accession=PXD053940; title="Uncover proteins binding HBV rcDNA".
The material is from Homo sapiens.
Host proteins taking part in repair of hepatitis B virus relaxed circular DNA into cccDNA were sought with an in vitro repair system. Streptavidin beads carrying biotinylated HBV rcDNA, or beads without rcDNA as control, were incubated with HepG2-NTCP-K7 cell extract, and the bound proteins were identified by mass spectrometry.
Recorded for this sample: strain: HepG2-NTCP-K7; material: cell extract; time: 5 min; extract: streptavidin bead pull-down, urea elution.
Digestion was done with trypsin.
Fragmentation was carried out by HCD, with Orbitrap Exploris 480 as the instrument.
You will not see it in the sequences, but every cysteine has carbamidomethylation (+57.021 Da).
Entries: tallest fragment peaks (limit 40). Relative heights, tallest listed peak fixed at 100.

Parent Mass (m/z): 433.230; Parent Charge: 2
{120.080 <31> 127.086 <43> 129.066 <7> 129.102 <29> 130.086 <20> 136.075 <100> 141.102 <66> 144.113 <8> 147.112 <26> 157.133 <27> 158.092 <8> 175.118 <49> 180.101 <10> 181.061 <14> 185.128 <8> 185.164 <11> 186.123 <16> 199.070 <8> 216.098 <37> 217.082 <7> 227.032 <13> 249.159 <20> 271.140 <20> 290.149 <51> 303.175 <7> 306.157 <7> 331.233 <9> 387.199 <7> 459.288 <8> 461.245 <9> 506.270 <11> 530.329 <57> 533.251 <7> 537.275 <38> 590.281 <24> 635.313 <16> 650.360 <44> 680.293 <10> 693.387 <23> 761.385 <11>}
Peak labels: y1 +R = 175.118, y2 +Q = 303.175, y4 +AY = 537.275, y5 +I = 650.360, b2 +SQ = 216.098, y1-NH3 = 158.092, y6-NH3 = 761.385, b2-NH3 = 199.070, imm(Y) = 136.075
Sequence: SQIAYQR - 95%
Elemental formula: C37H60N12O12
Calculated mass: 864.4454 Da
Intensity explained: 33%
Bond coverage: 4 of 6
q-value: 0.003
From protein: Isoform 3 of Caldesmon (CALD1, Q05682-3)
Protein positions: 17-23
Cleavage: one end was not made by the enzyme
Residues the ladder does not order: S1-Q2, A4-Y5